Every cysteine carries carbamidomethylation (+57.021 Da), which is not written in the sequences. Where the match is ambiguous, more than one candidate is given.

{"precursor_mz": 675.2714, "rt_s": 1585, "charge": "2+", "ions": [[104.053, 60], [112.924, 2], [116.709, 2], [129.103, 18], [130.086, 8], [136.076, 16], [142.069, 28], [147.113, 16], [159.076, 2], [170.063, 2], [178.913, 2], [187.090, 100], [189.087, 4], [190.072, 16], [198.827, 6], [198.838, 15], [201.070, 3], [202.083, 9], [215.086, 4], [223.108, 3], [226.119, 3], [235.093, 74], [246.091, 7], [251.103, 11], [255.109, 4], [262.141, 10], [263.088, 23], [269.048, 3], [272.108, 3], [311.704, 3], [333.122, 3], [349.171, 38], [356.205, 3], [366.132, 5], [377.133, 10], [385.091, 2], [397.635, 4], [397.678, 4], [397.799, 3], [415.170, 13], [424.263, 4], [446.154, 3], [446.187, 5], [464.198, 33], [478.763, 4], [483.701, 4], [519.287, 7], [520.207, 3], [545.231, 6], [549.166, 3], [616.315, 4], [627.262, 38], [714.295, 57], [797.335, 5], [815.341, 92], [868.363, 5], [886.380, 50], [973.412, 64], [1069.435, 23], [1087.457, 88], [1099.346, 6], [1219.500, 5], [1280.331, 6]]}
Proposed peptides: {"MMNSATSYDSDK": 0.99}
Chemical formula: C53H84N14O23S2; Monoisotopic mass: 1348.5275 Da; Bond coverage: 10 of 11
Matched peaks:
104.05	M immonium
129.10	y1-H2O
130.09	y1-NH3
136.08	Y immonium
147.11	y1
159.08	SA internal
189.09	TS internal
202.08	NS internal
223.11	SY-CO internal
235.09	a2
246.09	MN internal
251.10	SY internal
262.14	y2
263.09	b2
333.12	MNS internal
349.17	y3
366.13	SYD internal
377.13	b3
446.15	b4-H2O
446.19	y4-H2O
464.20	y4
627.26	y5
714.30	y6
797.34	y7-H2O
815.34	y7
868.36	y8-H2O
886.38	y8
973.41	y9
1069.44	y10-H2O
1087.46	y10

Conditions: The sample: organism: Treponema phagedenis; material: cell pellet. Enzyme used for proteolysis: trypsin. Mass spectrometer: Q Exactive.